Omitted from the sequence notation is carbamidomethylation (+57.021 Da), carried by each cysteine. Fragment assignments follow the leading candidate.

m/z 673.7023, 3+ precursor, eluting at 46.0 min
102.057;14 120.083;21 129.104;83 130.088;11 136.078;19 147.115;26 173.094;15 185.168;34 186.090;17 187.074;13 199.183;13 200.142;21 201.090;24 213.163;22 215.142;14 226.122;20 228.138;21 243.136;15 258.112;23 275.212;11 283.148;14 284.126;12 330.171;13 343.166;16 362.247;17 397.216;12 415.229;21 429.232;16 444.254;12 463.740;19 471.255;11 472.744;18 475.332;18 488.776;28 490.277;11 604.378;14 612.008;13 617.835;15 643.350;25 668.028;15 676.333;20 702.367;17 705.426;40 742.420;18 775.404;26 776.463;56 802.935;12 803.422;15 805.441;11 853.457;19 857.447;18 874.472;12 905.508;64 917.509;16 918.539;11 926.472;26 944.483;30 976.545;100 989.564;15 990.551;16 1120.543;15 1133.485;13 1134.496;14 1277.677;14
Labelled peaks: 102.057 [immonium E]; 129.104 [y1-H2O]; 130.088 [y1-NH3]; 147.115 [y1]; 173.094 [int. AT]; 185.168 [int. LV-CO]; 186.090 [b2]; 201.090 [int. AE]; 213.163 [int. LV]; 215.142 [int. EL-CO]; 243.136 [int. EL]; 275.212 [y2]; 330.171 [int. TDL]; 362.247 [y3]; 429.232 [b8++]; 444.254 [y8-H2O++]; 463.740 [b9-H2O++]; 472.744 [b9++]; 475.332 [y4]; 488.776 [y9++]; 604.378 [y5]; 612.008 [y17+++]; 643.350 [b6]; 668.028 [precursor-NH3+++]; 705.426 [y6]; 742.420 [b7]; 776.463 [y7]; 802.935 [y15++]; 853.457 [y16++]; 857.447 [b8]; 905.508 [y8]; 917.509 [y17++]; 926.472 [b9-H2O]; 944.483 [b9]; 976.545 [y9]; 1277.677 [y12]
Top hit: ANKTDLVN(deam)SVAEATELSKK
Confidence: secure
Modified residues: deamidation on N8
Elemental formula: C85H147N23O33
Precursor mass error: +15.8 ppm
Explained intensity: 67%
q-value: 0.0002
Species: Brochothrix thermosphacta
Order taken from the database: A1-N2, D5-L6

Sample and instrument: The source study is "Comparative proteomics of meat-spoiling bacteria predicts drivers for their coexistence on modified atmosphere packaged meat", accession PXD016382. Recorded for this sample: material: bacterial cells; medium: meat simulation medium; time: exponential growth phase. Proteins were digested with trypsin. Mass spectrometer Q Exactive HF-X, fragmentation HCD.